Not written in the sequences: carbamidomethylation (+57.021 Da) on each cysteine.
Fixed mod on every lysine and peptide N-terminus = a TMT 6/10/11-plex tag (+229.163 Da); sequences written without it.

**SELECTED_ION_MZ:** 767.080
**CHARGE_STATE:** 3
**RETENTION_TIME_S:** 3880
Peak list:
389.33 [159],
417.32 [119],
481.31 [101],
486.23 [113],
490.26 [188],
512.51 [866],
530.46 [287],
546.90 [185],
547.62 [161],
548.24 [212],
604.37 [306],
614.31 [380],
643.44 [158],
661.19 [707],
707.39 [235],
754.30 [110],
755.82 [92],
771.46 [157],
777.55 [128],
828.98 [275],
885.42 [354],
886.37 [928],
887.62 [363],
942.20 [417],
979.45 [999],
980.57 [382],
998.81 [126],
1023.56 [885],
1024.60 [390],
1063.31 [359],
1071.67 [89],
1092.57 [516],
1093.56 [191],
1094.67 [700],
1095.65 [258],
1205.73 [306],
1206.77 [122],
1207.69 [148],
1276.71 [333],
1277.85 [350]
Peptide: QQQYSDLLAHDQLLLER - 99%
Elemental formula: C98[13C]4H164N27[15N]O32; Cleavages seen: 14 of 16; Precursor neutral mass: 2298.218 Da
Assignments: {"979.45": "b6+", "886.37": "y7+", "1023.56": "y8+", "512.51": "y8++", "661.19": "y11++", "1094.67": "y9+", "1092.57": "b7+", "942.20": "b14++", "1024.60": "y8+ isotope", "980.57": "b6+ isotope", "614.31": "b3+", "1063.31": "b16++", "885.42": "b13++", "1276.71": "b9+", "1205.73": "b8+", "604.37": "y10++", "530.46": "y4+", "828.98": "b12++", "1095.65": "y9+ isotope", "707.39": "b10++", "548.24": "y9++", "1093.56": "b7+ isotope", "490.26": "b6++", "546.90": "b7++", "389.33": "b4++", "643.44": "y5+", "771.46": "y6+", "1207.69": "y10+", "777.55": "b4+", "998.81": "b15++", "1206.77": "b8+ isotope", "417.32": "y3+", "486.23": "b2+", "755.82": "b11-H2O++"}

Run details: The study covers Homo sapiens and Mus musculus. Experimental condition: material: sorted blood reticulocytes; method: TMT multiplexed, SPS-MS3 with FAIMS; fraction: BPRP fraction 12. Protein cleavage by trypsin. Fragmented by CID. Fragments were measured at unit resolution, so match them within 0.5 m/z.